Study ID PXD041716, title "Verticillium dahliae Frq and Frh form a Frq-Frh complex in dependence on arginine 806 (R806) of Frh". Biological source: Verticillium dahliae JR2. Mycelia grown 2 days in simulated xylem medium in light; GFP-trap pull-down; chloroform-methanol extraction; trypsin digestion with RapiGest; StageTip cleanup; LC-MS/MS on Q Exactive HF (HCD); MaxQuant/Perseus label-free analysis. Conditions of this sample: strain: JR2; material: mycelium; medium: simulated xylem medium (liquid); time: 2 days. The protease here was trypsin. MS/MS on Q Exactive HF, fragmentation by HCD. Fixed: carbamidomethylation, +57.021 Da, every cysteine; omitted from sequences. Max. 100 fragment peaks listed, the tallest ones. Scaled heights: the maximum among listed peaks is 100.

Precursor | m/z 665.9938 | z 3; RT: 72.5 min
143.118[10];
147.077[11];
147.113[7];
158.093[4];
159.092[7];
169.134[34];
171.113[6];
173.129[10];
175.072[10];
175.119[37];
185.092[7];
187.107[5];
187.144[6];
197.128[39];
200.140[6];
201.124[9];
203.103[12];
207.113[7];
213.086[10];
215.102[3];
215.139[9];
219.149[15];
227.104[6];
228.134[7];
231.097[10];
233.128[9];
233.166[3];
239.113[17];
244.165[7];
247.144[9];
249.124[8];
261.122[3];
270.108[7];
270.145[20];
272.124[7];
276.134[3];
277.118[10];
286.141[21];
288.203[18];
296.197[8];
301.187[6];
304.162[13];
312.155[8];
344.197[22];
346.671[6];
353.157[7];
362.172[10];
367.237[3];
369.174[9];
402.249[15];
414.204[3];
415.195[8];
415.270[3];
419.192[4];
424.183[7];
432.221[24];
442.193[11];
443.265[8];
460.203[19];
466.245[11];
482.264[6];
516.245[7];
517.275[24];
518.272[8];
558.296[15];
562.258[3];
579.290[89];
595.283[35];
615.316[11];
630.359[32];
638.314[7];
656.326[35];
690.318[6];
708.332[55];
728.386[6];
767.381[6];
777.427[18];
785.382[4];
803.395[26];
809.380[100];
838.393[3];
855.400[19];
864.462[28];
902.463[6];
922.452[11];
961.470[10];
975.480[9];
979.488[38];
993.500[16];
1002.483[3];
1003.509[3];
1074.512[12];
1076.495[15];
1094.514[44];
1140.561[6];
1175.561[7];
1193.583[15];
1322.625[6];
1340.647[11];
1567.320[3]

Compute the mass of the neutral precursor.
The value is 1994.960 Da, the product of (m/z − 1.00728) and 3.

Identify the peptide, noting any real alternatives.
1. SSLGDPVFVDGLTEFQER (firm)

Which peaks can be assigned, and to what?
175.119 [y1] | 304.162 [y2] | 432.221 [y3] | 579.290 [y4] | 708.332 [y5] | 809.380 [y6] | 979.488 [y8] | 1094.514 [y9] | 1193.583 [y10] | 1340.647 [y11] | 175.072 [b2] | 460.203 [b5] | 656.326 [b7] | 803.395 [b8] | 902.463 [b9] | 1074.512 [b11] | 158.093 [y1-NH3] | 415.195 [y3-NH3] | 562.258 [y4-NH3] | 690.318 [y5-H2O] | 961.470 [y8-H2O] | 1076.495 [y9-H2O] | 1175.561 [y10-H2O] | 270.145 [b3-H2O] | 442.193 [b5-H2O] | 638.314 [b7-H2O] | 785.382 [b8-H2O] | 147.077 [a2] | 143.118 [internal LG-CO] | 169.134 [internal PV-CO] | 171.113 [internal LG] | 173.129 [internal SL-CO] | 185.092 [internal DP-CO] | 187.107 [internal VD-CO] | 187.144 [internal LT-CO] | 197.128 [internal PV] | 201.124 [internal SL] | 203.103 [internal TE-CO] | 213.086 [internal DP] | 215.102 [internal VD] | 215.139 [internal LT] | 219.149 [internal VF-CO] | 231.097 [internal TE] | 247.144 [internal VF] | 249.124 [internal EF-CO] | 270.108 [internal GDP] | 272.124 [internal VDG] | 276.134 [internal FQ] | 277.118 [internal EF] | 286.141 [internal LGD] | 312.155 [internal DPV] | 344.197 [internal PVF] | 362.172 [internal FVD] | 369.174 [internal GDPV] | 419.192 [internal FVDG] | 443.265 [internal PVFV] | 558.296 [internal PVFVD] | 615.316 [internal PVFVDG]

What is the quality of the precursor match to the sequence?
Calculated m/z 665.9935 implies an error of +0.5 ppm.

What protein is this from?
Glutathione hydrolase (BJF96_g9420, A0AA45AI20), residues 316 to 333 (not unique: other genes encoding it, 1).

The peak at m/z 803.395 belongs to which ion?
Ion: b8. m/z: 803.395. Corresponds to the first 8 residues (SSLGDPVF), charge 1+.

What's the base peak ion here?
m/z 809.380 is due to y6, that is, the last 6 residues (TEFQER), charge 1+.